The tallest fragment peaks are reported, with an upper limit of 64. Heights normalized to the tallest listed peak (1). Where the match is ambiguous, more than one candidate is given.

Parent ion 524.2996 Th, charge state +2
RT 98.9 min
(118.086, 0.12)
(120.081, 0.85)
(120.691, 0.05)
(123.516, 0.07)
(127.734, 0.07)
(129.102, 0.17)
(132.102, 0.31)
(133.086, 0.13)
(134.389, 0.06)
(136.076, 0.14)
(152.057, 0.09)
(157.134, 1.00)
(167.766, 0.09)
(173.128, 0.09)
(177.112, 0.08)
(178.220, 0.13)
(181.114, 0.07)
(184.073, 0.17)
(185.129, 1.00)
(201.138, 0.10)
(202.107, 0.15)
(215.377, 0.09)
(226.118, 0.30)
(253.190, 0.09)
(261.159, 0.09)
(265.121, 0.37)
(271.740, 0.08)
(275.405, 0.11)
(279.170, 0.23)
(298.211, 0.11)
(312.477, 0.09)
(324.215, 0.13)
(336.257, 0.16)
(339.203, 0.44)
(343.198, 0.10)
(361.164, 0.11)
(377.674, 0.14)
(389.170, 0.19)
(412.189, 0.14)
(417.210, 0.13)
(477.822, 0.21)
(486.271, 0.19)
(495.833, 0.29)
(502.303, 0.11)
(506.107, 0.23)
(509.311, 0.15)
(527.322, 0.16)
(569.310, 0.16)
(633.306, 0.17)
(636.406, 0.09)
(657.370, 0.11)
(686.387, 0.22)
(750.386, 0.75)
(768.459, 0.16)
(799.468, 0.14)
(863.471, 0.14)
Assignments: 118.086 is y1, 120.081 is F immonium, 157.134 is a2, 185.129 is b2, 226.118 is int. PQ, 261.159 is int. LF, 265.121 is y2, 298.211 is b3, 339.203 is int. LPQ, 412.189 is y3, 486.271 is int. PQLF, 633.306 is int. PQLFM[+15.9949], 636.406 is b6, 686.387 is y6-64, 750.386 is y6, 799.468 is y7-64, 863.471 is y7
Best hit: AILPQLFM[+15.9949]V
Confidence in the match: 99%
Mods: oxidation on M8 | Formula: C50H82N10O12S | Monoisotopic mass: 1046.5834 Da | Mass error: +1.2 ppm | Matched intensity: 54% | Backbone bonds with an ion: 5 of 8 | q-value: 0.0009 | Source protein: ER lumen protein-retaining receptor 1 (KDELR1, P24390) | Species: Homo sapiens

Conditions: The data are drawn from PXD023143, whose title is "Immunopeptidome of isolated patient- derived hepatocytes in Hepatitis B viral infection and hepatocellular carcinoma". The sample was sourced from Homo sapiens. The sample: extract: HLA-I bound peptides (immunoprecipitation). The peptides went into the measurement without being digested by a protease. Acquisition details: instrument Orbitrap Fusion Lumos, fragmentation HCD.